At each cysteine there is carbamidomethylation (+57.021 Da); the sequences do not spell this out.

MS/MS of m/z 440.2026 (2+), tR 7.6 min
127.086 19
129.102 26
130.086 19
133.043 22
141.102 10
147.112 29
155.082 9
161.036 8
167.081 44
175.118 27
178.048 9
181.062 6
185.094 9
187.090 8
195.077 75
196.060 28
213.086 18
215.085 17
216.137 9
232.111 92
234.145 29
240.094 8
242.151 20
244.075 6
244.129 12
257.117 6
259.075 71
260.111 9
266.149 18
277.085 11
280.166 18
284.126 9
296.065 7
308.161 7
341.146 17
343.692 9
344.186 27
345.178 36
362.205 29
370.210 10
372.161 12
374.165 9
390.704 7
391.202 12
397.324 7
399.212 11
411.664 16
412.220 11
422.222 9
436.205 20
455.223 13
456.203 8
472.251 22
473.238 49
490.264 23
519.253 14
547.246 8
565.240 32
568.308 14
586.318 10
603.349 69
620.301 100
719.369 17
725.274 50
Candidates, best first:
#1 CVTQSER (95%)
Neutral mass: 878.391 Da
Peak identities: y1 175.118, y4 519.253, y5 620.301, y6 719.369, y3-17 374.165, a1 133.043, a2 232.111

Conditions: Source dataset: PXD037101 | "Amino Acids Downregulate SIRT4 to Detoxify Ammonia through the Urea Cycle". The sample was prepared from Mus musculus. Recorded for this sample: material: liver; extract: carbamyl-lysine peptide immunoenrichment. The protease used was trypsin. Spectra were acquired by HCD fragmentation; the instrument was Orbitrap Fusion Lumos.